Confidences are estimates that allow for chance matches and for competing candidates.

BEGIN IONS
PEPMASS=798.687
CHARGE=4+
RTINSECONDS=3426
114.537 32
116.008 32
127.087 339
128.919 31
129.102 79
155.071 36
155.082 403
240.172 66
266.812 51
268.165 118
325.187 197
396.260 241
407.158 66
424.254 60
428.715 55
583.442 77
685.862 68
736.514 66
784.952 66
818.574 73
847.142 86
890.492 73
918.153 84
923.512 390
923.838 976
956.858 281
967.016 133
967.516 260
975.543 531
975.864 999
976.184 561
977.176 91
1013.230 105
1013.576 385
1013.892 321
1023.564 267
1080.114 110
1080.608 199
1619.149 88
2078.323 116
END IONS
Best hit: GPLGVTEELHIISFTVKYTYQGLKQELK, fairly confident
Molecular formula: C148H235N35O43
Calculated monoisotopic mass: 3190.7278 Da
Matched intensity: 43%
Bonds covered: 9 of 27
Protein: Signal transducer and activator of transcription 2 (STAT2, P52630)
Protein positions: 420-447
Assigned peaks: a2 127.087; y1-H2O 129.102; b2 155.082; a3 240.172; b3 268.165; b4 325.187; a5 396.260; b5 424.254; y11++ 685.862; y15++ 923.512; y16++ 967.016; y16++ 13C 967.516; y25+++ 975.543; y26+++ 1013.230; y17++ 1023.564; y18++ 1080.114; y18++ 13C 1080.608

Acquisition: Organism of origin: Homo sapiens. Protease: trypsin. Tandem mass spectra were obtained by HCD.